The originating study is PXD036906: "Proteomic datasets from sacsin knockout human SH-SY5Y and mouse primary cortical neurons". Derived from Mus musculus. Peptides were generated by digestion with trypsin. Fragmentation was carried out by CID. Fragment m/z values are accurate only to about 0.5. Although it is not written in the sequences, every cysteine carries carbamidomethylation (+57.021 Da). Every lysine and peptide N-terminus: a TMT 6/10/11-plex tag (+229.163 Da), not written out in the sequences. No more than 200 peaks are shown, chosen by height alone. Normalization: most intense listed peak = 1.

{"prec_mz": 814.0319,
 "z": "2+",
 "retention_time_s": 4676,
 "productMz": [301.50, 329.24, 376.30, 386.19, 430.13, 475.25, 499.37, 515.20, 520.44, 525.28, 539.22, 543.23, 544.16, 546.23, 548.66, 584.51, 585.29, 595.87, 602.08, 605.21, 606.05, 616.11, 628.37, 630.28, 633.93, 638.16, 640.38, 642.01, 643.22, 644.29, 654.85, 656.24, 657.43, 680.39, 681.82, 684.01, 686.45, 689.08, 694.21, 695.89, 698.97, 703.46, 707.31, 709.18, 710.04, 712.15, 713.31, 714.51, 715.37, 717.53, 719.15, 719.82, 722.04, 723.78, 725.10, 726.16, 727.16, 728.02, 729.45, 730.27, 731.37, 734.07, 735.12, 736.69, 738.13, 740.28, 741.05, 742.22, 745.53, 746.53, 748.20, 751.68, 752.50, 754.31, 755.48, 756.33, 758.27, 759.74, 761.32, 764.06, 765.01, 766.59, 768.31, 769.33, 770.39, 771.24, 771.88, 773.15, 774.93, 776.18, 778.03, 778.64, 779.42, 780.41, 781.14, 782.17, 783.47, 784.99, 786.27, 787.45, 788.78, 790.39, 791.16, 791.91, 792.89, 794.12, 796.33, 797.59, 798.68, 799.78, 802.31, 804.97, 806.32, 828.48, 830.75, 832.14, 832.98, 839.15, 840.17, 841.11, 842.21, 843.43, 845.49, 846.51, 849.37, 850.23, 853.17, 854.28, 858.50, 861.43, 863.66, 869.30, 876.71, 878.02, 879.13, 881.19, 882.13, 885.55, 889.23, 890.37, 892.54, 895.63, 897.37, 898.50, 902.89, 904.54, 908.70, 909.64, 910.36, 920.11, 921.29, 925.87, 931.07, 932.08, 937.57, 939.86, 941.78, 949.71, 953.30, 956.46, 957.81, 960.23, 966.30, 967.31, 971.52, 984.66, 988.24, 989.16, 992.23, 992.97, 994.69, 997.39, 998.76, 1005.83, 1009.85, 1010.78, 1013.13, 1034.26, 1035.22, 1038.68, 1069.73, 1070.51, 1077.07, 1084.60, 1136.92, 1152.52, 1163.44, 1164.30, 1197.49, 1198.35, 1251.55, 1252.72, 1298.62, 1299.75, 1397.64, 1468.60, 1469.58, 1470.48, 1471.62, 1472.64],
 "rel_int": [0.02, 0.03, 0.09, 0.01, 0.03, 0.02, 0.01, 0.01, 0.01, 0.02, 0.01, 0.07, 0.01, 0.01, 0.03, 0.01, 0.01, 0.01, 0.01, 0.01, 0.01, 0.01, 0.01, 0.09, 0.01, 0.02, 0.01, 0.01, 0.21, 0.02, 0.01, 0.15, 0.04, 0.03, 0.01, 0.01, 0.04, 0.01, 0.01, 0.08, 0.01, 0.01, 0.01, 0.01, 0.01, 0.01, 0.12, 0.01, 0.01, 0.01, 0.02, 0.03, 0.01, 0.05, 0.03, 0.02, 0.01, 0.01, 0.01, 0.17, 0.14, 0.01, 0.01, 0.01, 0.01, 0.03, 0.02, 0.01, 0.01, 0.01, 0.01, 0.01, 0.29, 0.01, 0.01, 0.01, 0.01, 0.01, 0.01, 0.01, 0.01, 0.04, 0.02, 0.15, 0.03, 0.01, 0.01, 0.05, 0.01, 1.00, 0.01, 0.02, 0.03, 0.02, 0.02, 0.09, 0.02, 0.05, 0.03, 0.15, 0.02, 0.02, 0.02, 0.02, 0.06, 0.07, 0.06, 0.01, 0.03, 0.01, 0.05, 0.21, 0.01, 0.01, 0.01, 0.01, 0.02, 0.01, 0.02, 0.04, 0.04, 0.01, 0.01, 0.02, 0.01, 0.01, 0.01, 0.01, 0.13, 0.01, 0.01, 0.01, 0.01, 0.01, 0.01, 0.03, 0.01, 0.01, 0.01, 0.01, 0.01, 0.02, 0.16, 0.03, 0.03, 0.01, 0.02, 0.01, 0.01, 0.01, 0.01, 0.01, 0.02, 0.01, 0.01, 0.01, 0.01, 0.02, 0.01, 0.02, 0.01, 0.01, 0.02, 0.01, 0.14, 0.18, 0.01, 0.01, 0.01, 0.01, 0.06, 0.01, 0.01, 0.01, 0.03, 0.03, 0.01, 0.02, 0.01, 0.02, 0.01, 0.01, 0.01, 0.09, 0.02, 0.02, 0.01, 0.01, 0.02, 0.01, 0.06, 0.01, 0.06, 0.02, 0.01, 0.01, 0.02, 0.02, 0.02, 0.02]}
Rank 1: VTLLLQSPAVK
Match confidence: 0.99
Bonds covered: 9 of 10
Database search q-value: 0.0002
Source protein: E3 ubiquitin-protein ligase HECW1 (Hecw1, Q8K4P8)
Location: 944-954
Protein's organism: Mus musculus
Neutral mass: 1626.049 Da
Matched peaks:
* 430.13 = b2
* 475.25 = y2
* 543.23 = b3
* 544.16 = b3 M+1
* 643.22 = y4
* 644.29 = y4 M+1
* 656.24 = b4
* 657.43 = b4 M+1
* 713.31 = y5-NH3
* 714.51 = y5-NH3 M+1
* 730.27 = y5
* 769.33 = b5
* 770.39 = b5 M+1
* 804.97 = parent-H2O++
* 858.50 = y6
* 897.37 = b6
* 898.50 = b6 M+1
* 971.52 = y7
* 1084.60 = y8
* 1251.55 = b10
* 1252.72 = b10 M+1
* 1298.62 = y10
* 1299.75 = y10 M+1